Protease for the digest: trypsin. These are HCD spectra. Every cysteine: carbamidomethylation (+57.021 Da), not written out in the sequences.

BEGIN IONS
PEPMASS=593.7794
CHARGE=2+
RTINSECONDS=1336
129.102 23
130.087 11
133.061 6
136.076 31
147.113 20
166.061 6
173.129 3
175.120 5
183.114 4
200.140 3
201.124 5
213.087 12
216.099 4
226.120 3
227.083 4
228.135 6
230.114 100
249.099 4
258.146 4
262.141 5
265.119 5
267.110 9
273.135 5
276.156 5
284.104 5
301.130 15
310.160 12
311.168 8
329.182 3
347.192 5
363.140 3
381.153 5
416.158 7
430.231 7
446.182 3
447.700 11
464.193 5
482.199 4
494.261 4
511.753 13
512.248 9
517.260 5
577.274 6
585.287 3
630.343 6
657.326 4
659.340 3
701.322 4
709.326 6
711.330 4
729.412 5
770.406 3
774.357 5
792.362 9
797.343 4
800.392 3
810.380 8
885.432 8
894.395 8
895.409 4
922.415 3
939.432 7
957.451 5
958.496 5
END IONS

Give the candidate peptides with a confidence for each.
EHNTLNTFPN
How sure: 99%

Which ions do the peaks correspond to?
133.061: y1 | 213.087: y2-17 | 230.114: y2 | 249.099: b2-18 | 267.110: b2 | 329.182: internal-NTL | 363.140: b3-18 | 381.153: b3 | 430.231: internal-TLNT | 464.193: b4-18 | 482.199: b4 | 577.274: b5-18 | 709.326: b6 | 792.362: b7-18 | 810.380: b7 | 939.432: b8-18 | 957.451: b8

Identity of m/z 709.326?
Ion: b6. m/z: 709.326. Corresponds to the first 6 residues (EHNTLN), charge 1+.

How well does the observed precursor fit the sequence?
Error in ppm: +2.4 (calculated m/z 593.7780).